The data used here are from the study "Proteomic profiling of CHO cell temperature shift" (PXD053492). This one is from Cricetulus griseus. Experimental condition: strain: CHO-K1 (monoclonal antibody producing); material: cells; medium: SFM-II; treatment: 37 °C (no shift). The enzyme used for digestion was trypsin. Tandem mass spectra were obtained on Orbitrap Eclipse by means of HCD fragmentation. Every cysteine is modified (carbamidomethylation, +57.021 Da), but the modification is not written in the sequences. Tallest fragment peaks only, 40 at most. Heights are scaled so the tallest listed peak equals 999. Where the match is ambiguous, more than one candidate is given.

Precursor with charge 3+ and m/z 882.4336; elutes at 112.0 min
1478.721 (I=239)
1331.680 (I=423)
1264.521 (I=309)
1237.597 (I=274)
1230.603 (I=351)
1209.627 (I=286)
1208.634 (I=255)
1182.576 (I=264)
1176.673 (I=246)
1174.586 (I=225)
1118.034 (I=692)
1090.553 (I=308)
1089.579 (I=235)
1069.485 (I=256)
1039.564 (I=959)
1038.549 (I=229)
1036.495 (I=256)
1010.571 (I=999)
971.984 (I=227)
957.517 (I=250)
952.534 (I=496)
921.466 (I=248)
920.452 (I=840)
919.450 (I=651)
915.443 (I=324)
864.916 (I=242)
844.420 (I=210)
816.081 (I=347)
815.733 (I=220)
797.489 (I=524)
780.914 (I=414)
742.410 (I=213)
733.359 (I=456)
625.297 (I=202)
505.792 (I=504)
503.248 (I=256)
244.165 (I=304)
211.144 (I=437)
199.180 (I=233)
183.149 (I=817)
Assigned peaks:
244.17	y2
797.49	y8
957.52	y9
1230.60	y12
1331.68	y13
1478.72	y14
864.92	y16^2
915.44	y17^2
971.98	y18^2
1036.50	y19^2
1118.03	y20^2
1174.59	y21^2
815.73	y22^3
503.25	internal PIYE
Candidates, best first:
1. EAPIYELTSYFTGSECPSLAGKPK: confident
Molecular formula: C119H181N27O39S
Theoretical neutral mass: 2644.2731 Da
Error: +2.2 ppm
Backbone bonds with an ion: 13 of 23
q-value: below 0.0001
Protein's organism: Cricetulus griseus
Order not fixed by the main ion series: E1-A2, S9-Y10, G13-E15, P17-K22, P23-K24